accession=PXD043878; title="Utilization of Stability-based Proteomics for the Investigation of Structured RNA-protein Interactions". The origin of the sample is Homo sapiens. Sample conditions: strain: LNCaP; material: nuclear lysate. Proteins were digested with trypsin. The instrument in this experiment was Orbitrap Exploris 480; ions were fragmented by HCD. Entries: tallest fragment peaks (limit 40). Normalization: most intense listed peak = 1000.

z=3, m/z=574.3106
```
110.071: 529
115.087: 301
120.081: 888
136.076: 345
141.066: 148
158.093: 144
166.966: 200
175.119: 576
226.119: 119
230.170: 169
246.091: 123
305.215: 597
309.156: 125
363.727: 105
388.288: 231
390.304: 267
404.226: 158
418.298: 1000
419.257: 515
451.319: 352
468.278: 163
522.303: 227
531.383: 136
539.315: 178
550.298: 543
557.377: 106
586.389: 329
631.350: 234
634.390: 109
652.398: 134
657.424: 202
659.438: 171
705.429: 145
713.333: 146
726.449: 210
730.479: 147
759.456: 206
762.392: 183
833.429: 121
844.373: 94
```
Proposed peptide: [TMTpro]-IIQAFMSQGEHR (confidence 99%)
Chemical formula: C69[13C]7H122N20[15N]2O21S
Theoretical neutral mass: 1719.9051 Da
Mass error: +2.8 ppm
Share of listed intensity explained: 44%
Bonds covered: 7 of 11
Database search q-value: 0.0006
Protein match: Protein ELYS (AHCTF1, Q8WYP5)
Protein positions: 846-857
Species: Homo sapiens
Measured neutral mass: 1719.910 Da
Residues whose order the peaks leave open: S7-H11
Annotated peaks: 110.071: imm. H, 120.081: imm. F, 158.093: y1-NH3+, 175.119: y1+, 305.215: cleaved tag, 390.304: a1+, 418.298: b1+, 531.383: b2+, 659.438: b3+, 713.333: y6+, 730.479: b4+, 844.373: y7+